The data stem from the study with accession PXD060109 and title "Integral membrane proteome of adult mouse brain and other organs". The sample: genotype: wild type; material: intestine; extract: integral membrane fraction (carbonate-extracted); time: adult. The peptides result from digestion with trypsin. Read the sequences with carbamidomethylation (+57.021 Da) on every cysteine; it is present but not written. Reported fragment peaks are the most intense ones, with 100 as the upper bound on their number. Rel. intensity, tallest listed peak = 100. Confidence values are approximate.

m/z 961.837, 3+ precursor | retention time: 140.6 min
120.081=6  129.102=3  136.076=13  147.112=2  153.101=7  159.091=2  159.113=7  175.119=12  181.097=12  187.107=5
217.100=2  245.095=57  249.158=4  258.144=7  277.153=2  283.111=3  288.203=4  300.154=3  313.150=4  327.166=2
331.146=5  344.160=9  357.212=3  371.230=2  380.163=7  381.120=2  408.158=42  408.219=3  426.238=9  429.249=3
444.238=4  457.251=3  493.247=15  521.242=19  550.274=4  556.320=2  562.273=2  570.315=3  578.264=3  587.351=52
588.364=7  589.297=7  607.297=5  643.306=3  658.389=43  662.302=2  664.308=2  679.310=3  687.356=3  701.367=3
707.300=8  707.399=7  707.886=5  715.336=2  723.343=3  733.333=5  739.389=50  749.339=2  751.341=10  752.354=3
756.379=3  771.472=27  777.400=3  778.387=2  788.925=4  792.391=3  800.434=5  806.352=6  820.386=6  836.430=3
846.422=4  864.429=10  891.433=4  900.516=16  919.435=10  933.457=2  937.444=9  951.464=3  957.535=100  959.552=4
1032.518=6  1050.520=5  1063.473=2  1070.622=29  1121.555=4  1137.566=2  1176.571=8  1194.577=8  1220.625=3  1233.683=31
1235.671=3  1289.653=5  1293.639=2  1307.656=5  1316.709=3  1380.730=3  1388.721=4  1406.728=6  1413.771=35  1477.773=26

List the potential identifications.
SVSGLYCGLISGLVPM(ox)YIGEIAPTTLR (confident, 99%)

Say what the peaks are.
ion	m/z
y1	175.119
y2	288.203
y5	587.351
y6	658.389
y7	771.472
y8	900.516
y9	957.535
y10	1070.622
y11	1233.683
y12	1380.730
y13	1477.773
y13++	739.389
y14++	788.925
y22++	1220.625
b2	187.107
b5	444.238
b9	937.444
b10	1050.520
b11	1137.566
b12	1194.577
b13	1307.656
b14	1406.728
y13-CH4SO	1413.771
b4-H2O	313.150
b5-H2O	426.238
b6-H2O	589.297
b8-H2O	806.352
b9-H2O	919.435
b10-H2O	1032.518
b12-H2O	1176.571
b13-H2O	1289.653
b14-H2O	1388.721
a2	159.113
int PM(ox)-CO	217.100
int PM(ox)	245.095
int LY-CO	249.158
int SGL	258.144
int LY	277.153
int IGE	300.154
int CGL	331.146
int VSGL	357.212
int GLIS	371.230
int YCG	381.120
int PM(ox)Y	408.158
int LVPM(ox)	457.251
int PM(ox)YI	521.242
int PM(ox)YIG	578.264
imm. Y	136.076

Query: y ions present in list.
y1, y2, y5, y6, y7, y8, y9, y10, y11, y12, y13, y14 and y22.

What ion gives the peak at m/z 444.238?
m/z 444.238 represents b5, namely the first 5 residues (SVSGL), charge 1+.